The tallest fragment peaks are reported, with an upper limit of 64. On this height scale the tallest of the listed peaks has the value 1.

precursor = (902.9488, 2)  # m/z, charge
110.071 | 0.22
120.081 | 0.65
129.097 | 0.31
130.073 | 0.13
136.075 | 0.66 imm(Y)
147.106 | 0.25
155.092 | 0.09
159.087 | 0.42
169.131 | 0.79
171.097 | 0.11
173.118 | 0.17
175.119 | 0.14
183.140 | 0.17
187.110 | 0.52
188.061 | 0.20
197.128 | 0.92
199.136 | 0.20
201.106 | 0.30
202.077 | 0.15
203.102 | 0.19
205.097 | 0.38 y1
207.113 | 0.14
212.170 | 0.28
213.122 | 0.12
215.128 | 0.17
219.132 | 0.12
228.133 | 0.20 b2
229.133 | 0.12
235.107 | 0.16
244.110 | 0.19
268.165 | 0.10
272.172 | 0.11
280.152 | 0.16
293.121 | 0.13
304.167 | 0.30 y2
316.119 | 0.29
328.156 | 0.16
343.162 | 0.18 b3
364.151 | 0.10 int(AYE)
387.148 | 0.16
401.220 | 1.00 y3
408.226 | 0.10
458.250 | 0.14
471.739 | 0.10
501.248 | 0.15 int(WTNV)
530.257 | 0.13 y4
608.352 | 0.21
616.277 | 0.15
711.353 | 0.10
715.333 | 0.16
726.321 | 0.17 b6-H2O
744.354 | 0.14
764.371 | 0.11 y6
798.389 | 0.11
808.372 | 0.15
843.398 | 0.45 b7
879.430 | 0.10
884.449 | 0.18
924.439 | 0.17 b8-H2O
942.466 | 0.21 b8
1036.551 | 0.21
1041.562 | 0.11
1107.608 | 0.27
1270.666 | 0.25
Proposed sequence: VQDWTNVVVAYEPVW (prob. 99%)
Chemical formula: C86H121N19O24
Precursor error: -0.1 ppm
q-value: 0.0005
Peptide ends: one end was not made by the enzyme

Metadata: The proteins had been digested by trypsin.